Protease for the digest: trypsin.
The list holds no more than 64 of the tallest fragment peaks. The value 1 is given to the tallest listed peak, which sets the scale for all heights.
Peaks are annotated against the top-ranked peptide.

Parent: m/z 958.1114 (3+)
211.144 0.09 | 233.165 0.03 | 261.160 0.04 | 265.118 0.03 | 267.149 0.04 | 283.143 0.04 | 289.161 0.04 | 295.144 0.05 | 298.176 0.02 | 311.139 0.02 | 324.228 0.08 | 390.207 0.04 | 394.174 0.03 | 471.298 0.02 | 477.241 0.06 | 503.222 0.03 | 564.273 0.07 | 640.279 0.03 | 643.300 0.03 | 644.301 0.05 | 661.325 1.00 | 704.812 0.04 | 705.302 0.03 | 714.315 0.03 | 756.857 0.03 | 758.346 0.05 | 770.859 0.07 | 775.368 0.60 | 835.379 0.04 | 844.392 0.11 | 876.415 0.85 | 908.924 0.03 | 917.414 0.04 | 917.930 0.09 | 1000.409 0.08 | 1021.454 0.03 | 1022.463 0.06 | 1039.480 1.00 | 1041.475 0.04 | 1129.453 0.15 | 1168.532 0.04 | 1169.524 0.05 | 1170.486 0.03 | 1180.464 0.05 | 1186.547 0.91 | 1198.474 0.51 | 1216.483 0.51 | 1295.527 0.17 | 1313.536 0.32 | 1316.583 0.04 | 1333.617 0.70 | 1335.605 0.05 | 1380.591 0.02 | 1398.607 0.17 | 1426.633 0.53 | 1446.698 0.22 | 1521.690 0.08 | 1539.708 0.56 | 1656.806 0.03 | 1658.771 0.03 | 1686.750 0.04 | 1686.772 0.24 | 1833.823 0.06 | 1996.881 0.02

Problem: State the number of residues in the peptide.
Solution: The peptide has 26 residues.

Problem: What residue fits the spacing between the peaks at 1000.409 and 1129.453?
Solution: The gap is 129.044, which matches glutamate (E), residue mass 129.043.

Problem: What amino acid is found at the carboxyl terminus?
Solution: R = arginine.

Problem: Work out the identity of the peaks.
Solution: 289.161 y3 +GGR, 390.207 y4 +T, 477.241 y5 +S, 564.273 y6 +S, 661.325 y7 +P, 775.368 y8 +N, 876.415 y9 +T, 1039.480 y10 +Y, 1186.547 y11 +F, 1333.617 y12 +F, 1446.698 y13 +L, 265.118 b2 +YT, 503.222 b4 +HT, 640.279 b5 +H, 1000.409 b9, 1129.453 b10 +E, 1216.483 b11 +S, 1313.536 b12 +P, 1426.633 b13 +I, 1539.708 b14 +L, 1686.772 b15 +F, 644.301 y7-NH3, 758.346 y8-NH3, 1168.532 y11-H2O, 1169.524 y11-NH3, 1316.583 y12-NH3, 1198.474 b11-H2O, 1295.527 b12-H2O, 704.812 b13-H2O²⁺, 1521.690 b14-H2O, 1658.771 a15, 211.144 int(PI), 233.165 int(LF-CO), 261.160 int(LF), 267.149 int(FF-CO), 283.143 int(FY-CO), 295.144 int(FF), 298.176 int(SPI), 311.139 int(FY), 324.228 int(PIL), 471.298 int(PILF)

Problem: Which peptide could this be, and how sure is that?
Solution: YTHTHSGSEESPILFFYTNPSSTGGR
Est. probability: 99%
Alternatives: n/a

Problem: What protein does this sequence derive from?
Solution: Twinfilin (SMACR_05307, A0A8S8ZSN1), residues 247 to 272.

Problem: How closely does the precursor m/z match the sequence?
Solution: Error +0.8 ppm vs. calculated m/z 958.1106.

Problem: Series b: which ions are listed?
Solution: b2, b4, b5, b9, b10, b11, b12, b13, b14 and b15.

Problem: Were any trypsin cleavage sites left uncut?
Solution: It has none.